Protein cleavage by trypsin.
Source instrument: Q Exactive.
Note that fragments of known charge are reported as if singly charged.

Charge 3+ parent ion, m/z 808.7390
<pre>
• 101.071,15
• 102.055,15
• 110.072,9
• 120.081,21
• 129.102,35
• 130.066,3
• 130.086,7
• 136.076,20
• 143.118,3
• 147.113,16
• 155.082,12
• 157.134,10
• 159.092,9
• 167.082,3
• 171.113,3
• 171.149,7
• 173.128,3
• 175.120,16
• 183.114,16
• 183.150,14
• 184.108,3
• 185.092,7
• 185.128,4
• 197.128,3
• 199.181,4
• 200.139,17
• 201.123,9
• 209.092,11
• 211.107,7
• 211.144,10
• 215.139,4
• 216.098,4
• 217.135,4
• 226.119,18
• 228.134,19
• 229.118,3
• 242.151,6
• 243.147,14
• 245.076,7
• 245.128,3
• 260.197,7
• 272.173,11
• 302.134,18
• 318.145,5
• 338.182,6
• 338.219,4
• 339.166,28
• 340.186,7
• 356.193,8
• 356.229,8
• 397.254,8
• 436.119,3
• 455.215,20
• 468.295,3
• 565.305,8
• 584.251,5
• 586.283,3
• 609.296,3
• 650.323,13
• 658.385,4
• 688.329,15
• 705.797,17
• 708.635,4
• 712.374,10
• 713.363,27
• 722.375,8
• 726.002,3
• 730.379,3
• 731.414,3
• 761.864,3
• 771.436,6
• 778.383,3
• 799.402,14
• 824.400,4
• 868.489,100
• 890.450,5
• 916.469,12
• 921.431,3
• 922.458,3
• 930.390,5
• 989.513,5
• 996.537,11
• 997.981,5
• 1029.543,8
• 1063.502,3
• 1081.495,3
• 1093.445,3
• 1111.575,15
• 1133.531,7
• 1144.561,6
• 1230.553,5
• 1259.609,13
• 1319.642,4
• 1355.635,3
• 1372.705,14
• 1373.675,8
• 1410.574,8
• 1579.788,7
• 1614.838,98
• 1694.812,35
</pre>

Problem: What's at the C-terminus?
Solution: It is lysine (K).

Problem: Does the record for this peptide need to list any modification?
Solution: Yes, list deamidation on N12.

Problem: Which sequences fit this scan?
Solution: QVQLNFPLEDEN[Deamidated]GAPTTTAHLK
Match probability: 0.99

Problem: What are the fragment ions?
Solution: [(147.113, "y1"), (260.197, "y2"), (397.254, "y3"), (468.295, "y4"), (771.436, "y7"), (868.489, "y8"), (996.537, "y10"), (1111.575, "y11"), (1355.635, "y13"), (799.402, "y15++"), (1694.812, "y16"), (228.134, "b2"), (356.193, "b3"), (730.379, "b6"), (129.102, "y1-H2O"), (130.086, "y1-NH3"), (1579.788, "y15-H2O"), (211.107, "b2-NH3"), (338.182, "b3-H2O"), (339.166, "b3-NH3"), (565.305, "b5-H2O"), (712.374, "b6-H2O"), (713.363, "b6-NH3"), (101.071, "a1"), (200.139, "a2"), (226.119, "internal GAP"), (340.186, "internal PLE"), (455.215, "internal PLED"), (609.296, "internal PTTTAH"), (102.055, "immonium E"), (110.072, "immonium H"), (120.081, "immonium F")]

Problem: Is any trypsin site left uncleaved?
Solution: No, none.

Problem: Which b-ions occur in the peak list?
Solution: b2, b3 and b6.